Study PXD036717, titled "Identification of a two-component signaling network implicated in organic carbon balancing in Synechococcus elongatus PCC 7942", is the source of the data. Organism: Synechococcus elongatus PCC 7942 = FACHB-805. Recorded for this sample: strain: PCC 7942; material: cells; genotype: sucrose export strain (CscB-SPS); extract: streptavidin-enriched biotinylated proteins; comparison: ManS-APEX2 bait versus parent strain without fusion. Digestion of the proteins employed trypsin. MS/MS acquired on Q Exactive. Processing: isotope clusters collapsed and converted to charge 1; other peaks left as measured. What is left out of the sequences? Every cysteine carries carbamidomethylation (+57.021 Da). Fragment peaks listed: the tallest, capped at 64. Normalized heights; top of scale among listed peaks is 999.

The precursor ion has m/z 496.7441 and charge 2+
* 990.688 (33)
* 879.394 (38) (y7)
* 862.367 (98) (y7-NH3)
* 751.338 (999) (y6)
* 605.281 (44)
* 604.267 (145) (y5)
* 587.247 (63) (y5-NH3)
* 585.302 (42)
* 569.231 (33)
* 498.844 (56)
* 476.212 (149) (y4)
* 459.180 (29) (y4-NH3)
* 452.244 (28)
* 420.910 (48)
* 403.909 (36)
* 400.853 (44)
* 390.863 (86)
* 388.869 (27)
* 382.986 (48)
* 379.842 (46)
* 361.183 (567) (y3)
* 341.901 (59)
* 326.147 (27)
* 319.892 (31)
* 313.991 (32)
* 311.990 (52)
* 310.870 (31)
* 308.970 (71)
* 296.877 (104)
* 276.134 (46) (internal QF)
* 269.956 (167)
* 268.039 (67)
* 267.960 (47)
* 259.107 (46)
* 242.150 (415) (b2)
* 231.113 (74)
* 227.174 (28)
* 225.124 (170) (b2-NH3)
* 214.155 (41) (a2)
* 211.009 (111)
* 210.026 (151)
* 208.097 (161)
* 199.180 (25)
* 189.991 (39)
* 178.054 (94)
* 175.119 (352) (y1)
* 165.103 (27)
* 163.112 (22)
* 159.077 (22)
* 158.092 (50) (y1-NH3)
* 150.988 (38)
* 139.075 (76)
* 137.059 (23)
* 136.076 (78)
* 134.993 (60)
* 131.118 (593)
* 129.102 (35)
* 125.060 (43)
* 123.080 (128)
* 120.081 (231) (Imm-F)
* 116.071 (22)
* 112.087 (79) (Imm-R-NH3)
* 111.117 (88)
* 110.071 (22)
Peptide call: LQFQDGER (99%)
PTMs: none
Elemental formula: C42H65N13O15
Calculated monoisotopic mass: 991.4723 Da
Share of listed intensity explained: 52%
Bonds covered: 6 of 7
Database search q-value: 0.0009
Measured neutral mass: 991.474 Da
Residues the ladder does not order: G6-E7